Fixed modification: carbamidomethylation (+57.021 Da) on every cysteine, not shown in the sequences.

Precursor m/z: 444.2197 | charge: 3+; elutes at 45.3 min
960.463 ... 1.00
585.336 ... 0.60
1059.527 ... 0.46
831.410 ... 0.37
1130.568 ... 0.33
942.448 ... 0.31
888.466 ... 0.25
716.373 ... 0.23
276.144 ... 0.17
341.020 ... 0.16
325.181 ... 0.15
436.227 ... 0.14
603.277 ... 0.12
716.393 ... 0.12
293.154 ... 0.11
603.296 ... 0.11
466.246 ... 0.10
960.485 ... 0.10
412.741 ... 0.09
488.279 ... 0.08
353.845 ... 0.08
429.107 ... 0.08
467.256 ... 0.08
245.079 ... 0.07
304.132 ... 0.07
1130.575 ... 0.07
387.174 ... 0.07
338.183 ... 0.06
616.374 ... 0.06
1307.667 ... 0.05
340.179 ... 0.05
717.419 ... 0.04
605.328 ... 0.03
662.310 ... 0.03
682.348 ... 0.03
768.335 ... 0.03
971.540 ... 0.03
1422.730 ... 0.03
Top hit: EAAVEDLHQYR, probability 0.99
Explained intensity: 51% | Bond coverage: 8 of 10 | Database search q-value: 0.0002 | Order taken from the database: E1-A2, Y10-R11
Ions assigned:
  245.079 int ED
  338.183 y2
  353.845 y8 3+
  466.246 y3
  603.296 y4
  716.393 y5
  831.410 y6
  942.448 y7-H2O
  960.463 y7
  1059.527 y8
  1130.568 y9

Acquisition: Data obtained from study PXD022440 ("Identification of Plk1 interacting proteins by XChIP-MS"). Sample origin: Xenopus laevis. The sample: material: chromatin immunoprecipitate from sperm nuclei replicated in egg extract; extract: formaldehyde cross-linked chromatin immunoprecipitation, in-gel tryptic digest. Proteins were subjected to digestion with trypsin. Instrument = TripleTOF 4600.